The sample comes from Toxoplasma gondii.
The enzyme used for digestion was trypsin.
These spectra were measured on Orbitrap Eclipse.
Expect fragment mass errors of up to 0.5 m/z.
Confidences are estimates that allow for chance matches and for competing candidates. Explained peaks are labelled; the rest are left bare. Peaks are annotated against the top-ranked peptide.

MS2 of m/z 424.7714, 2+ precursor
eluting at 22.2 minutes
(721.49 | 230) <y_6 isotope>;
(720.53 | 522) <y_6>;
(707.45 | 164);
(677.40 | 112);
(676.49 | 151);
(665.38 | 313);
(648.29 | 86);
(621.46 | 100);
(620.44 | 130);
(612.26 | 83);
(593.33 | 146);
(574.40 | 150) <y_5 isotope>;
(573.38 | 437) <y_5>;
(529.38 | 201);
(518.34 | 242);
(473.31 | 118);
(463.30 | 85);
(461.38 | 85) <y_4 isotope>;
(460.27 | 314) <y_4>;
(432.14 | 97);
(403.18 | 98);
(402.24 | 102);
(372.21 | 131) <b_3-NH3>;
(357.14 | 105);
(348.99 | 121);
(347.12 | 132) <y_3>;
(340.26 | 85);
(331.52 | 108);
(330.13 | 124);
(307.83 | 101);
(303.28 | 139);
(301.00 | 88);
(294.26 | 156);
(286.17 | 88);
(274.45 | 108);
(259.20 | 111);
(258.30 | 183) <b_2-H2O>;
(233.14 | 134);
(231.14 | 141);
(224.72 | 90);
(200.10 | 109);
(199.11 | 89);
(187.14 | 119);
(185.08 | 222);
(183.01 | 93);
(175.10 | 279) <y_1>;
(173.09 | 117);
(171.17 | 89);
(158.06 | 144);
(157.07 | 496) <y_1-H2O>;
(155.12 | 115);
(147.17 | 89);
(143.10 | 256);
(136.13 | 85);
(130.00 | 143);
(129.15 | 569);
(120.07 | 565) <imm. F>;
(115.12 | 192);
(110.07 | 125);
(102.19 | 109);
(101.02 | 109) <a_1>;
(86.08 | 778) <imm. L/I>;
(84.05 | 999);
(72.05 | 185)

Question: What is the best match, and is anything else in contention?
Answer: KFLLTAR [0.98]